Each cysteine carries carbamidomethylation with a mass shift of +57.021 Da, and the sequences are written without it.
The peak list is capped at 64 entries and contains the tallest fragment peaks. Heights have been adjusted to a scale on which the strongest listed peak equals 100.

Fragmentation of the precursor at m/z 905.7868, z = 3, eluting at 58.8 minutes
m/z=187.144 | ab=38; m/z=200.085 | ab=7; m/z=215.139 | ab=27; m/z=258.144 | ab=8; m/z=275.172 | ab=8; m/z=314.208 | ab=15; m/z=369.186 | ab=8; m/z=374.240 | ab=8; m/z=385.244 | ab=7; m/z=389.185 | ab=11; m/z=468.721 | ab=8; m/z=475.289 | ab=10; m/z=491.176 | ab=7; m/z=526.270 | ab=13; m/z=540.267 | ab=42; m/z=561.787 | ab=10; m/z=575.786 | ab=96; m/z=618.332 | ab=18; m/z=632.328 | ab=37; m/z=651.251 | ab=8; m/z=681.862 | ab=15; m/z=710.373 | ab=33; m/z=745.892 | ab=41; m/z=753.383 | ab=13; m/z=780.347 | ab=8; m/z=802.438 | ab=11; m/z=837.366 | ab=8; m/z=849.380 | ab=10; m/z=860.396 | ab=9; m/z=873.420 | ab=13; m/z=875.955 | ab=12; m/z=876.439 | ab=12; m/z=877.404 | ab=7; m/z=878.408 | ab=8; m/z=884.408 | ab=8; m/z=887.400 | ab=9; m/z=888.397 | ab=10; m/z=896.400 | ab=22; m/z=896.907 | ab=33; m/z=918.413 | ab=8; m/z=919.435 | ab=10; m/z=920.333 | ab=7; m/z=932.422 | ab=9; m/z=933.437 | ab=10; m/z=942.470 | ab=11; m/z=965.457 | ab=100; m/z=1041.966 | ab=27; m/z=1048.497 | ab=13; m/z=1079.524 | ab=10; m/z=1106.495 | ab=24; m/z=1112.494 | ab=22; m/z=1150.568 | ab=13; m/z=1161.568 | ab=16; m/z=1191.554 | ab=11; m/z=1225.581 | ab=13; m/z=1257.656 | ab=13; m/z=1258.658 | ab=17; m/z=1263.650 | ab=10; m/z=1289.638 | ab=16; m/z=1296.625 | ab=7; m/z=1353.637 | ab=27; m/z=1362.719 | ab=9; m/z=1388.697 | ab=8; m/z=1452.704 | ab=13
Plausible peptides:
1. TIVAYHEAGHAIVGALM(+15.99)PDYDTVQK, probability 0.99
Modifications: oxidation on M17
Theoretical neutral mass: 2714.3374 Da
Precursor error: +0.4 ppm
Explained intensity: 64%
Bonds covered: 16 of 24
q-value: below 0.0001
From protein: FtsH protease (FTSH, D8LBE1)
Taxon: Ectocarpus siliculosus
Order not shown by the fragments: T1-I2, Y5-G9, P18-D19, Y20-D21, Q24-K25
Peak assignments: 187.14 a2 | 215.14 b2 | 258.14 y2-NH3 | 275.17 y2 | 314.21 b3 | 374.24 y3 | 385.24 b4 | 389.19 int(GALM(+15.99)) | 475.29 y4 | 491.18 int(PDYD) | 540.27 b10++ | 575.79 b11++ | 632.33 b12++ | 681.86 b13++ | 710.37 b14++ | 745.89 b15++ | 753.38 y6 | 802.44 b16++ | 875.96 b17++ | 942.47 b9 | 965.46 y8 | 1048.50 y9-CH4SO | 1079.52 b10 | 1112.49 y9 | 1150.57 b11 | 1225.58 y10 | 1263.65 b12 | 1289.64 y12-CH4SO | 1296.63 y11 | 1353.64 y12 | 1362.72 b13 | 1452.70 y13

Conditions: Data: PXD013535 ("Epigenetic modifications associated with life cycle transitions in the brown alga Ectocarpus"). The sample was sourced from Ectocarpus siliculosus. Sample conditions: strain: Ec32; material: histones from isolated nuclei; extract: acid-extracted histones, SDS-PAGE gel band, protease digest. Cleaved with trypsin. Run on Q Exactive HF-X, fragmented with HCD.